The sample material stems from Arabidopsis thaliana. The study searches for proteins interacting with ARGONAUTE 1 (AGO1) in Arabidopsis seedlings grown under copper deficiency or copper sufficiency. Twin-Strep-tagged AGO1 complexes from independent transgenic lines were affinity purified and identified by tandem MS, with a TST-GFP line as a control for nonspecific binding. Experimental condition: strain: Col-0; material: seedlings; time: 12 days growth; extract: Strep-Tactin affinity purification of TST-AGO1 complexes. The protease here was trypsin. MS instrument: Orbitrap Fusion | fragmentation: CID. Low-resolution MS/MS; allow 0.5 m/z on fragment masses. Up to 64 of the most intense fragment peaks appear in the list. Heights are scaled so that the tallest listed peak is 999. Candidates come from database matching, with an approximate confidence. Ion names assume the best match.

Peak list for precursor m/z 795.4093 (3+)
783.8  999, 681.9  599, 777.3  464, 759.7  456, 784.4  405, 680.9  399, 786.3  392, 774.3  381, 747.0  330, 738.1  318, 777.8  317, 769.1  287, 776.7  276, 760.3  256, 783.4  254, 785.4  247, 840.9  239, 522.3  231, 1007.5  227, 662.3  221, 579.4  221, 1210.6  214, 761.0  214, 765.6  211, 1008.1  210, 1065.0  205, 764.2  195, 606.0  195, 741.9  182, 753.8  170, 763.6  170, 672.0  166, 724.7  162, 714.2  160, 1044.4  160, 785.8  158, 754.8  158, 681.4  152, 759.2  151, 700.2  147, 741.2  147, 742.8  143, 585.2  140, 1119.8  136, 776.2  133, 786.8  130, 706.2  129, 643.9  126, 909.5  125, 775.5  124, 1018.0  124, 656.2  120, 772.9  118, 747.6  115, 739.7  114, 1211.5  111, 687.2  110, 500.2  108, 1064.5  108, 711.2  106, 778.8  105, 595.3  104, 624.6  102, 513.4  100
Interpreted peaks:
747.0  b19 3+
840.9  y14 2+
1007.5  y17 2+
662.3  y11 2+
1210.6  y10
606.0  y10 2+
1119.8  b19 2+ or y19-H2O 2+
909.5  y15 2+
1211.5  y10 isotope
1064.5  y18 2+
Peptide candidates:
1. QQNPVHTQQLPDKC(cam)YTLSVK, 0.90
Elemental formula: C103H166N30O33S; Calculated monoisotopic mass: 2383.1954 Da; Bond coverage: 7 of 19; Observed mass: 2383.206 Da; Order not shown by the fragments: P4-V5, T7-Q9, P11-V19